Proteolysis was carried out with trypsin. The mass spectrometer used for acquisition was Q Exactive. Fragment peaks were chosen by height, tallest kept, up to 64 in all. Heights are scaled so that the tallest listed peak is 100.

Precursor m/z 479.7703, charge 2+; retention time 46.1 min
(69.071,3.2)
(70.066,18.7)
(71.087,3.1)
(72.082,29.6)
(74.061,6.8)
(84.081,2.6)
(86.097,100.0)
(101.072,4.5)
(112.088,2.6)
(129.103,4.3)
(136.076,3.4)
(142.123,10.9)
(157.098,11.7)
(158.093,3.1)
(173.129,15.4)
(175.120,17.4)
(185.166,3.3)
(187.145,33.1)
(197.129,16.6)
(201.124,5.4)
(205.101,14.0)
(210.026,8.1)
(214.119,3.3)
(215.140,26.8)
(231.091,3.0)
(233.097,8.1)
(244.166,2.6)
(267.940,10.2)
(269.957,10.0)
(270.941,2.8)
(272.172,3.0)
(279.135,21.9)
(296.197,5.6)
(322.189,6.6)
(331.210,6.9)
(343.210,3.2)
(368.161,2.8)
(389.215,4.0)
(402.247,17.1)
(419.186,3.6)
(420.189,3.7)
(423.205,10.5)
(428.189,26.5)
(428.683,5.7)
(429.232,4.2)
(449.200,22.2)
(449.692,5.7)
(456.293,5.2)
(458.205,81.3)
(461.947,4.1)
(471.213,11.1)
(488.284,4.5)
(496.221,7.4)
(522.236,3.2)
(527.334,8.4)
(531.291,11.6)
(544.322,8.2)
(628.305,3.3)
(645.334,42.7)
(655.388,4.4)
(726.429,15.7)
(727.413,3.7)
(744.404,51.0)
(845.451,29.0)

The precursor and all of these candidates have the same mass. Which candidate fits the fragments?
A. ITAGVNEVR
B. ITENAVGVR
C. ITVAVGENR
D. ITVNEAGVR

Choice D, ITVNEAGVR. In terms of matched b and y ions, the counts are 4 for A, 5 for B, 5 for C and 8 for D.

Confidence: 0.99
Ions assigned:
72.082  immonium V
74.061  immonium T
86.097  immonium L/I
112.088  immonium R-NH3
129.103  int GV-CO
157.098  int GV
158.093  y1-NH3
173.129  int TV-CO
175.120  y1
187.145  a2
197.129  b2-H2O
201.124  int TV
214.119  int VN
215.140  b2
296.197  b3-H2O
331.210  y3
402.247  y4
531.291  y5
628.305  y6-NH3
645.334  y6
744.404  y7
845.451  y8